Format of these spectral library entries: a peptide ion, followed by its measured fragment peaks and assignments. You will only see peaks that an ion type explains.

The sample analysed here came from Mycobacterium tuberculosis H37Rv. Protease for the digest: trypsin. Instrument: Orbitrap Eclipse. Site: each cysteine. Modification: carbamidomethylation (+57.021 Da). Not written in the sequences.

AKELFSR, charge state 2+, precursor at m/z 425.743
1) 112.086;2 [imm. R-NH3]
2) 120.080;11 [imm. F]
3) 158.092;9 [y(1)-NH3]
4) 175.119;35 [y(1)]
5) 183.113;5 [b(2)-NH3]
6) 200.139;9 [b(2)]
7) 245.125;9 [y(2)-NH3]
8) 262.150;6 [y(2)]
9) 329.184;6 [b(3)]
10) 330.177;7 [b(6)-NH3++]
11) 381.710;9 [y(6)-NH3++]
12) 390.225;8 [y(6)++]
13) 392.191;4 [y(3)-NH3]
14) 409.219;13 [y(3)]
15) 522.304;39 [y(4)]
16) 633.336;12 [y(5)-H2O]
17) 651.347;100 [y(5)]
18) 779.455;3 [y(6)]
Estimated confidence: 0.99

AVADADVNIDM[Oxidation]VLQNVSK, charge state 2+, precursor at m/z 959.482
1) 143.118;100 [a(2)]
2) 147.113;23 [y(1)]
3) 171.113;56 [b(2)]
4) 234.145;45 [y(2)]
5) 242.149;43 [b(3)]
6) 333.215;25 [y(3)]
7) 339.166;21 [b(4)-H2O]
8) 357.178;55 [b(4)]
9) 543.243;53 [b(6)]
10) 558.292;20 [y(5)-NH3]
11) 575.317;57 [y(5)]
12) 642.305;25 [b(7)]
13) 679.355;31 [y(12)-H2O++]
14) 688.398;69 [y(6)]
15) 934.502;27 [y(8)]
16) 985.535;59 [y(9)-CH4SO]
17) 1049.530;88 [y(9)]
18) 1162.615;23 [y(10)]
19) 1276.656;65 [y(11)]
Estimated confidence: 0.99